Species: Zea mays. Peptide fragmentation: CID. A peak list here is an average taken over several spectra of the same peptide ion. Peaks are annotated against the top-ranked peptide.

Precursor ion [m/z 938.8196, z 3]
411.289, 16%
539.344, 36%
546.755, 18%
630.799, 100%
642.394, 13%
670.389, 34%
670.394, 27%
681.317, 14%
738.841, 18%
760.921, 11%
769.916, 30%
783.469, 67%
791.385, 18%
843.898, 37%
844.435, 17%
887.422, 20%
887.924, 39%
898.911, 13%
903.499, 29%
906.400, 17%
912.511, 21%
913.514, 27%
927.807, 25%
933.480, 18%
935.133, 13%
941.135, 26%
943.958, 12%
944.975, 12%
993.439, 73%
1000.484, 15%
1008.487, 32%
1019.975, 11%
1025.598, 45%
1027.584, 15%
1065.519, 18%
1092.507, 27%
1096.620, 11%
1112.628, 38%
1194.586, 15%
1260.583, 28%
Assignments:
y7	791.39
y8	906.40
y9	993.44
y10	1092.51
y10 2+	546.76
y12	1260.58
y12 2+	630.80
y13 2+	681.32
y14 2+	738.84
b4	411.29
b5	539.34
b6	670.39
b7	783.47
b8	912.51
b9	1025.60
b10	1112.63
a6	642.39
Candidate peptides:
1. AILLQMLELSP[+15.9949]IDTPAVSDNQDTVSK, strong, 85%
2. AILLQM[+15.9949]LELSPIDTPAVSDNQDTVSK, very weak, 15%
Formula: C121H204N30O44S
Intensity explained: 54%
Order taken from the database: A1-L4, P11-I12, P15-A16, N20-K26